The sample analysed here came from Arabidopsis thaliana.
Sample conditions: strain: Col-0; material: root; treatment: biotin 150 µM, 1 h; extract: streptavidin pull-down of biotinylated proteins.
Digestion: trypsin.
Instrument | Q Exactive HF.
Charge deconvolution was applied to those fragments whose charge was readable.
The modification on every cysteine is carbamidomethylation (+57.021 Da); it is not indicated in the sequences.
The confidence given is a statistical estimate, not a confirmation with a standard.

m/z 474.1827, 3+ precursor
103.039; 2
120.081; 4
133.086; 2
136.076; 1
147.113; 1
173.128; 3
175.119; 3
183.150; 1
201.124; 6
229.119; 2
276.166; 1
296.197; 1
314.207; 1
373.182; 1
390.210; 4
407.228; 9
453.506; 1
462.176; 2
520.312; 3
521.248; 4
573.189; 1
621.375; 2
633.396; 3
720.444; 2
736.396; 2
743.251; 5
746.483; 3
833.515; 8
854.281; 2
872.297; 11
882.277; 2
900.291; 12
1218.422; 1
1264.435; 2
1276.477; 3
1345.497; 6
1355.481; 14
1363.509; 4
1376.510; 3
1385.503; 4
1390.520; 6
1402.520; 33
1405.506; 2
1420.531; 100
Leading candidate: GSFYFMEMNTR with a calcium ion in place of two protons (+37.947 Da) (unlocalised) (confidence 90%)
Neutral mass: 1419.526 Da
Matched peaks:
m/z 175.119: y1
m/z 276.166: y2
m/z 390.210: y3
m/z 521.248: y4
m/z 1276.477: y9
m/z 1363.509: y10
m/z 900.291: b7
m/z 373.182: y3-NH3
m/z 1345.497: y10-H2O
m/z 882.277: b7-H2O
m/z 872.297: a7
m/z 1420.531: parent
m/z 120.081: immonium F
m/z 136.076: immonium Y